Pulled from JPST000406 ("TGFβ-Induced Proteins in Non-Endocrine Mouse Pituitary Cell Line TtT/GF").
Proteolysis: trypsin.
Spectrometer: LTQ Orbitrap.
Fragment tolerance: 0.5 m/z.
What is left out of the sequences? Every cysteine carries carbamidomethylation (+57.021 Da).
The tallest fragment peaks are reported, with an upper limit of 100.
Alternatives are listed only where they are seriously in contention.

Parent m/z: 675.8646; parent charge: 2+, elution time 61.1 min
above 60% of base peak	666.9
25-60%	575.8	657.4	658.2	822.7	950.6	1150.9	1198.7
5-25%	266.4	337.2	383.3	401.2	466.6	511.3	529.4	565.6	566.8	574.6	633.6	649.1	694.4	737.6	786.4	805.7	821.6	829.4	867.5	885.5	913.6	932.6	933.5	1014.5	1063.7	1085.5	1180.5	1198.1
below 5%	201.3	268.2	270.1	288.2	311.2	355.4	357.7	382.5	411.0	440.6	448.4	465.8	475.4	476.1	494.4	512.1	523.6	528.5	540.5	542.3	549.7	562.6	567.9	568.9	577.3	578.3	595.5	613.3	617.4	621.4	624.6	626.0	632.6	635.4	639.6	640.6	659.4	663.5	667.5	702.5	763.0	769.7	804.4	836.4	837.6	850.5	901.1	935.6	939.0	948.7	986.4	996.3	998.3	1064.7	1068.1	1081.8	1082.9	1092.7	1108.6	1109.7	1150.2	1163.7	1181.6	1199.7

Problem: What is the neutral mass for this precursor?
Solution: Multiplying (m/z − 1.00728) by 2 gives a neutral mass of 1349.715 Da.

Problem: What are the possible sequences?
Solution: AESLQQEVEALK[+6.0201] 0.99

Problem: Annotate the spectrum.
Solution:
b2	201.3
y2	266.4
b3	288.2
b4-H2O	383.3
b4	401.2
y4-H2O	448.4
y4	466.6
b5-H2O	511.3
b5	529.4
y5	565.6
y10++	575.8
b6	657.4
parent-H2O++	666.9
y6	694.4
b7	786.4
y7	822.7
b8-H2O	867.5
b8	885.5
y8-H2O	932.6
y8-NH3	933.5
y8	950.6
b9	1014.5
y9	1063.7
y9 isotope	1064.7
b10	1085.5
y10	1150.9
b11-H2O	1180.5
b11	1198.7
b11 isotope	1199.7

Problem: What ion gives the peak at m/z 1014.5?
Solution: The peak at m/z 1014.5 comes from b9, that is, the first 9 residues (AESLQQEVE), charge 1+.